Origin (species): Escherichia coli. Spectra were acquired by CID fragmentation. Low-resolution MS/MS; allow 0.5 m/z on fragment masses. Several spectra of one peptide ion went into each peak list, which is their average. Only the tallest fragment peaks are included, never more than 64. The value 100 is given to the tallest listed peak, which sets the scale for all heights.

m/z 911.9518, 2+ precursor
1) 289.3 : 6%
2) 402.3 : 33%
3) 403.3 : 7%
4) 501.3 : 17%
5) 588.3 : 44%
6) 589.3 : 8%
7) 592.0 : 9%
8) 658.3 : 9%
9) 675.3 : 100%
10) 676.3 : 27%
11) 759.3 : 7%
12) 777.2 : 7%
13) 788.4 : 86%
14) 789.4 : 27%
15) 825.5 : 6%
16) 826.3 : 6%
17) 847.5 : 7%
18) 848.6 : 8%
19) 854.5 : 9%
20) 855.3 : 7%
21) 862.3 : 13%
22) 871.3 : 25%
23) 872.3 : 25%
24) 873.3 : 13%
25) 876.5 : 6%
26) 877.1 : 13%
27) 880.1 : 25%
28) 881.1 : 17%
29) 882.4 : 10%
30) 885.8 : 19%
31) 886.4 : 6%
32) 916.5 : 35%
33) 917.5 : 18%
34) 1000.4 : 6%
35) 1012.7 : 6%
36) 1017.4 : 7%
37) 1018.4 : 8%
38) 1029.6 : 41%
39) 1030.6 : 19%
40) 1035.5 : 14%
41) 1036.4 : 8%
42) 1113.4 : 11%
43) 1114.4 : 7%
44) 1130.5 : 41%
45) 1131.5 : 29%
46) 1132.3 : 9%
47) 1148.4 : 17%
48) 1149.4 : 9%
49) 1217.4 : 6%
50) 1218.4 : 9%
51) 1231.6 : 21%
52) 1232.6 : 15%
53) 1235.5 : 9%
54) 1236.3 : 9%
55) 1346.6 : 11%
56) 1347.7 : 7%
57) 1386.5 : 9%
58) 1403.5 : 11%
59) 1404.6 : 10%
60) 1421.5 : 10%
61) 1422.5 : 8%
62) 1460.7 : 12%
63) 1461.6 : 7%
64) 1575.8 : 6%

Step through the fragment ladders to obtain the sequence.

The neutral mass is 1821.889 Da for the 2+ precursor at m/z 911.9518.

With water plus a proton (19.018) as the starting point, the y ladder from the C-terminus reads:
y2 289.3: +270.3 = possibly N + R (order not shown)
y3 402.3: +113.0 = L/I
y4 501.3: +99.0 = V
y5 588.3: +87.0 = S
y6 675.3: +87.0 = S
y7 788.4: +113.1 = L/I
y8 916.5: +128.1 = K/Q
y9 1029.6: +113.1 = L/I
y11 1231.6: +202.0 = possibly A + M, or C + V, or D + S, or T + T (order not shown)
y12 1346.6: +115.0 = D
y13 1460.7: +114.1 = N
Last y -> MH+ (whole peptide): 362.2 = unidentified residues

b-ion series, N-terminus onward, starting at 1.007 (a proton):
b ion 1035.5: +1034.5 = unidentified residues
b ion 1148.4: +112.9 = L/I
b ion 1235.5: +87.1 = S
b ion 1421.5: +186.0 = possibly W, or A + D, or E + G, or S + V (order not shown)
From: last b ion; to: whole peptide (MH+ - H2O); difference: 383.4 = unidentified residues

What the steps support is {362.2}ND{202.0}L(K/Q)LSSVL{270.3}; they leave the rest open. L = Leu or Ile.

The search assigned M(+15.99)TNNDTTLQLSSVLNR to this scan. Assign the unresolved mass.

Gap 362.2 -> M(+15.99)TN (362.126)
Gap 202.0 -> TT (202.095)
Gap 270.3 -> NR (270.144)
Calculated mass 1821.889 Da; observed 1821.889 Da.

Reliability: near certain
Ions assigned: {"y6": 675.3, "y7": 788.4, "y5": 588.3, "y9": 1029.6, "y10 or b10-H2O": 1130.5, "y8": 916.5, "y3": 402.3, "y6 M+1": 676.3, "y7 M+1": 789.4, "y11": 1231.6, "y9 M+1": 1030.6, "y8 M+1": 917.5, "b10": 1148.4, "y4": 501.3, "y11 M+1": 1232.6, "b9": 1035.5, "y13": 1460.7, "y12": 1346.6, "b13": 1421.5, "b11-NH3": 1218.4, "y6-NH3": 658.3, "b10 M+1": 1149.4, "b11": 1235.5, "b11 M+1": 1236.3, "b9-NH3": 1018.4, "y5 M+1": 589.3, "b13 M+1": 1422.5, "b9 M+1": 1036.4, "b9-H2O": 1017.4, "y12 M+1": 1347.7, "y3 M+1": 403.3, "y13 M+1": 1461.6, "b7-NH3": 777.2, "y2": 289.3, "b11-H2O": 1217.4}